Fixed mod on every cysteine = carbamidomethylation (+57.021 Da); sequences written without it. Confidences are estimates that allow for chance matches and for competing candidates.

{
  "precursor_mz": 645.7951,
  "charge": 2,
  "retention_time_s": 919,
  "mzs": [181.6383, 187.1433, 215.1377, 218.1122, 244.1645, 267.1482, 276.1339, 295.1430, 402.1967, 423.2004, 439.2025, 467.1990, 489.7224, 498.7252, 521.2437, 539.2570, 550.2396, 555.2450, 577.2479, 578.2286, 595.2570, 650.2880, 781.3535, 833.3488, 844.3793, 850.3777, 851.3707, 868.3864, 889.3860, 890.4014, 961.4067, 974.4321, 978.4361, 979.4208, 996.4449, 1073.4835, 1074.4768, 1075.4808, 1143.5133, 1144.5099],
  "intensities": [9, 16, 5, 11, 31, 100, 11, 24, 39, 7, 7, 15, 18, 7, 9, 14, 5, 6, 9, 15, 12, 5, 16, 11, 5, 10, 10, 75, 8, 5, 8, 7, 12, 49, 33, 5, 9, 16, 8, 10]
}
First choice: FFQSNQHPSAQ (high)
PTMs: none | Monoisotopic mass: 1289.5789 Da | Precursor mass error: -2.5 ppm | Matched intensity: 72% | Bond coverage: 8 of 10 | Protein match: Coupling of ubiquitin conjugation to ER degradation protein 1 (CUE1, P38428) | Species: Saccharomyces cerevisiae | Precursor neutral mass: 1289.576 Da | Residues whose order the peaks leave open: N5-Q6, P8-S9
Assignments:
mz,ion
218.1122,y2
402.1967,y4
539.2570,y5
781.3535,y7
868.3864,y8
996.4449,y9
498.7252,y9(2+)
1143.5133,y10
295.1430,b2
423.2004,b3
889.3860,b7
1073.4835,b9
1144.5099,b10
521.2437,y5-H2O
650.2880,y6-NH3
850.3777,y8-H2O
978.4361,y9-H2O
979.4208,y9-NH3
489.7224,y9-H2O(2+)
267.1482,a2
276.1339,int. FQ
467.1990,int. SNQH

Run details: Sample species: Saccharomyces cerevisiae. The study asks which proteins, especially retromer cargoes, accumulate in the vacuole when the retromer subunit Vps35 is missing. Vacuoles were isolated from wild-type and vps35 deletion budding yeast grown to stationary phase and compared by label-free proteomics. Experimental condition: strain: BY4741; material: isolated vacuoles; genotype: vps35 deletion; time: stationary phase. Enzyme used for proteolysis: trypsin. How were the spectra acquired? On Orbitrap Eclipse, using HCD.